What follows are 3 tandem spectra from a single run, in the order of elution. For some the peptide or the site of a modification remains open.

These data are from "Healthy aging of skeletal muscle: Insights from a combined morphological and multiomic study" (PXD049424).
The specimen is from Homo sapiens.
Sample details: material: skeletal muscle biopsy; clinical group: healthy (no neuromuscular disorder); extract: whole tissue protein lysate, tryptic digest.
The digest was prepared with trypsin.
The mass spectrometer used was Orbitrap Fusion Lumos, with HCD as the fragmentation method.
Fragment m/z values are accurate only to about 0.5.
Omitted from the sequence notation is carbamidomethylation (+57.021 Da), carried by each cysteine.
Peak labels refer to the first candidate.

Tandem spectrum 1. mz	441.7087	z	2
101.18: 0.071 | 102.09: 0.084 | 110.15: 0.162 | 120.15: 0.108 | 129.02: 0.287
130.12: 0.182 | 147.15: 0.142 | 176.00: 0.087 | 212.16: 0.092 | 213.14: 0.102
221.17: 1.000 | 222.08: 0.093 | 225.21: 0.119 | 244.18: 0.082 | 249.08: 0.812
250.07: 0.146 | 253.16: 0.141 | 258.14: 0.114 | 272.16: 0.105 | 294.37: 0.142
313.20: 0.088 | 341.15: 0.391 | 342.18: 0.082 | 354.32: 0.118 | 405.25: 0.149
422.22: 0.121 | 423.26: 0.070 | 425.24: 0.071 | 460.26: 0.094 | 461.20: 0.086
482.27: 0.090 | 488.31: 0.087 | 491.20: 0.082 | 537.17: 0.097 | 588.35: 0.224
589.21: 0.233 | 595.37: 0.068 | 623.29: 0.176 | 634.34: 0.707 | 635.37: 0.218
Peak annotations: 147.15 y1 +K, 422.22 y3 +QF, 537.17 y4 +D, 634.34 y5 +P, 249.08 b2 +[Gln->pyro-Glu]-QH, 589.21 b5 +PDQ, 405.25 y3-NH3, 221.17 a2, 110.15 imm. H, 120.15 imm. F, 635.37 y5 iso1
Proposed peptide: [Gln->pyro-Glu]-QHPDQFK
Reliability: probable
Next best: n/a
Matched intensity: 51%; From protein: Nebulin (NEB, P20929); Species: Homo sapiens

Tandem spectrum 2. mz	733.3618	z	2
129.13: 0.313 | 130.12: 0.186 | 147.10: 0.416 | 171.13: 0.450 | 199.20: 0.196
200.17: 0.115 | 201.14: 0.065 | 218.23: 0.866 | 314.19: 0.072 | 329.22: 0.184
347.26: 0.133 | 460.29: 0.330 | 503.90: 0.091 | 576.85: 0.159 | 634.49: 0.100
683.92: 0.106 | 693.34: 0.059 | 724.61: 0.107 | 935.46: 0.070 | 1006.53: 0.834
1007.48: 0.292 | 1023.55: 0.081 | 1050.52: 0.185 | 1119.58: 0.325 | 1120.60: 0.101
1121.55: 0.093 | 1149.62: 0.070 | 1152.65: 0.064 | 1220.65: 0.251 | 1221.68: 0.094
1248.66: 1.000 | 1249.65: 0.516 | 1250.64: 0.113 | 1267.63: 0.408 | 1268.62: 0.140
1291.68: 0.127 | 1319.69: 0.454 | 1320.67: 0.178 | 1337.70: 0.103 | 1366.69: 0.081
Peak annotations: 147.10 y1 +K, 347.26 y3 +SI, 460.29 y4 +L, 1337.70 y11, 1006.53 b8, 503.90 b8²⁺, 1119.58 b9 +L, 1319.69 b11 +SI, 129.13 y1-H2O, 329.22 y3-H2O, 1291.68 a11, 724.61 precursor-H2O²⁺, 1120.60 b9 iso1, 1320.67 b11 iso1
Proposed peptide: KTNDINCCLSIK
Reliability: likely
Next best: n/a

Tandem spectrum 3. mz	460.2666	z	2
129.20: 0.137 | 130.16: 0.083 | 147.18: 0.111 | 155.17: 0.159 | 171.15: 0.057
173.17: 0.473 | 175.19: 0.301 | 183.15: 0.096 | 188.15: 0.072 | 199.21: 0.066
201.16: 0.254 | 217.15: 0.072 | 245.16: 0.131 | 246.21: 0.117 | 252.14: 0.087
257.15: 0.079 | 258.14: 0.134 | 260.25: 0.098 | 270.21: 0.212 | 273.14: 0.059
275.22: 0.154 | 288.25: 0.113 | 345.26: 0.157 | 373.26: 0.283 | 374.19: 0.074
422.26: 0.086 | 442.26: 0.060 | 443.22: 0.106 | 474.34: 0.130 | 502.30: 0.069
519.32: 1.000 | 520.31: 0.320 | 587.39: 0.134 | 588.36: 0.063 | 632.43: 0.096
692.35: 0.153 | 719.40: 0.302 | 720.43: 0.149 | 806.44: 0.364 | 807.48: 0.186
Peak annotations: 147.18 y1 +K, 275.22 y2 +Q, 422.26 y3 +F, 519.32 y4 +P, 632.43 y5 +L, 719.40 y6 +S, 806.44 y7 +S, 201.16 b2 +LS, 288.25 b3 +S, 257.15 y2-H2O, 258.14 y2-NH3, 502.30 y4-NH3, 183.15 b2-H2O, 270.21 b3-H2O, 173.17 a2, 373.26 a4, 260.25 a3 or y4²⁺, 520.31 y4 iso1, 720.43 y6 iso1, 807.48 y7 iso1
Proposed peptide: LSSLPFQK
Reliability: confident
Next best: n/a
Matched intensity: 67%; From protein: Nuclear transport factor 2 (NUTF2, P61970); Species: Homo sapiens